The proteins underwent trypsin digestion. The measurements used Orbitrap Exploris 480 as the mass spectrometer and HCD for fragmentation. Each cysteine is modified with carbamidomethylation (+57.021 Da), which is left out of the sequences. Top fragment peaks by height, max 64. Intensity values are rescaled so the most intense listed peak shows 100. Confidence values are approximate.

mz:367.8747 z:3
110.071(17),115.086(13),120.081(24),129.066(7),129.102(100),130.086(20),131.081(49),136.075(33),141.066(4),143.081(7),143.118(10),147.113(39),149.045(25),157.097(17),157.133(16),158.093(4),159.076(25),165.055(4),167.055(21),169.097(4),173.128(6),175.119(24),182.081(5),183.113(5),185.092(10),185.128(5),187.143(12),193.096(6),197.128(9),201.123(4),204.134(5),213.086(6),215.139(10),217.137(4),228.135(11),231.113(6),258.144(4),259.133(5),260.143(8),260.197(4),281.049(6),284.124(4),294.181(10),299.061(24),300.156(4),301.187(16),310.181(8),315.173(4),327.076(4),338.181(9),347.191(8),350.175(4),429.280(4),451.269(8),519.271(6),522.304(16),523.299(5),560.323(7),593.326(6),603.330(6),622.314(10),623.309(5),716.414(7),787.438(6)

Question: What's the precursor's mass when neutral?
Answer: With 1.00728 as the proton mass, (m/z − 1.00728) × 3 = 1100.602 Da.

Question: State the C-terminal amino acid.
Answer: The residue is lysine (K).

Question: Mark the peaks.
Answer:
- y1-H2O, 129.102
- y1-NH3, 130.086
- a2, 131.081
- b2-H2O, 141.066
- y1, 147.113
- b2, 159.076
- y2, 204.134
- int AGV, 228.135
- y3, 301.187
- y4, 429.280
- y5, 560.323
- y7, 716.414

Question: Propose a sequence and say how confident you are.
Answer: SAGVAGVMKPGK - confident, 99%

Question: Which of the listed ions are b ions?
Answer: b2.